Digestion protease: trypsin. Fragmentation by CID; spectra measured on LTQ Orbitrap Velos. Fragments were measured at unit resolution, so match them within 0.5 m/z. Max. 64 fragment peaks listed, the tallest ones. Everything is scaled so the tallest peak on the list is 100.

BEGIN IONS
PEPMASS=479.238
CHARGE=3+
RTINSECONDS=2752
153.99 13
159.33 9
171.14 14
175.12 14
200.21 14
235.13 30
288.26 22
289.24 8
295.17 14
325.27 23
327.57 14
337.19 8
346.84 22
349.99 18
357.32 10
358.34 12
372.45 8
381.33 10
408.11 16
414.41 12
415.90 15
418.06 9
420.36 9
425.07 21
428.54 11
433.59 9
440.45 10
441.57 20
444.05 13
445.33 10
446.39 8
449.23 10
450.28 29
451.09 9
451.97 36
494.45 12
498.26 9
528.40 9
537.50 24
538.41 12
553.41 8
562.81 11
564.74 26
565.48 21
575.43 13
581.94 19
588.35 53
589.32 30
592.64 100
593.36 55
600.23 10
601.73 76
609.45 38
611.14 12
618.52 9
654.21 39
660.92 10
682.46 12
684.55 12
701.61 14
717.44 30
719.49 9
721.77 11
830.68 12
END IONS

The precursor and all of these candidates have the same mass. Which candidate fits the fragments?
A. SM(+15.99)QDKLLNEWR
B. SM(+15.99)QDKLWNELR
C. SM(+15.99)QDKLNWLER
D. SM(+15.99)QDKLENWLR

SM(+15.99)QDKLENWLR, listed as D.

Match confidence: firm
What each peak is: 159.33 (imm W), 175.12 (y(1)), 235.13 (b(2)), 288.26 (y(2)), 415.90 (y(6)^2 or b(7)-18^2), 425.07 (b(7)^2), 537.50 (y(8)^2), 588.35 (y(4)), 601.73 (y(9)^2), 717.44 (y(5)), 719.49 (b(6))